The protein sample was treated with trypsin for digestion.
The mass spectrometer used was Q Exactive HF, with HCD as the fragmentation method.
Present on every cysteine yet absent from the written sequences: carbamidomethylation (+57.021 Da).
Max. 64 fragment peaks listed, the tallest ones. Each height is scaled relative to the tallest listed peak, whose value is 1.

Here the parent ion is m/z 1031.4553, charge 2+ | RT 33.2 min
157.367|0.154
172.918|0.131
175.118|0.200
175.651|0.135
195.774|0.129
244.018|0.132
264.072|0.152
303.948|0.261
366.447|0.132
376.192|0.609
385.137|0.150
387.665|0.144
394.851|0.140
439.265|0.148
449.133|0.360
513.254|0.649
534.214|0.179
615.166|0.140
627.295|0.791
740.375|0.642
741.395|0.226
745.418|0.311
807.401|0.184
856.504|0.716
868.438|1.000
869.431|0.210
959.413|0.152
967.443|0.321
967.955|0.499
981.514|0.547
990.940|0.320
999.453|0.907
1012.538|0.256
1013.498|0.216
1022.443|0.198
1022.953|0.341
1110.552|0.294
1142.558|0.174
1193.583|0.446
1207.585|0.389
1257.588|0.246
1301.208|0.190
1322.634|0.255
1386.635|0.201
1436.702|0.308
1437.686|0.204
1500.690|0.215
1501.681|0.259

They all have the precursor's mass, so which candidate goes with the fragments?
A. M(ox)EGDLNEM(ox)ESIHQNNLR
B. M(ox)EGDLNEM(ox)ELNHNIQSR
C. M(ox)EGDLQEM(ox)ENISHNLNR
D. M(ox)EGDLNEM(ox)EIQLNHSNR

Best fit: D

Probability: 99%
Ions assigned: y1 (175.12), y3 (376.19), b4 (449.13), y4 (513.25), y5 (627.30), y6 (740.38), y13++ (807.40), y7 (868.44), y8 (981.51), p-CH4SO++ (999.45), p-H2O++ (1022.44), p-NH3++ (1022.95), y9 (1110.55), y10 (1257.59), y11-CH4SO (1322.63), y11 (1386.64), y12 (1500.69), y12 M+1 (1501.68)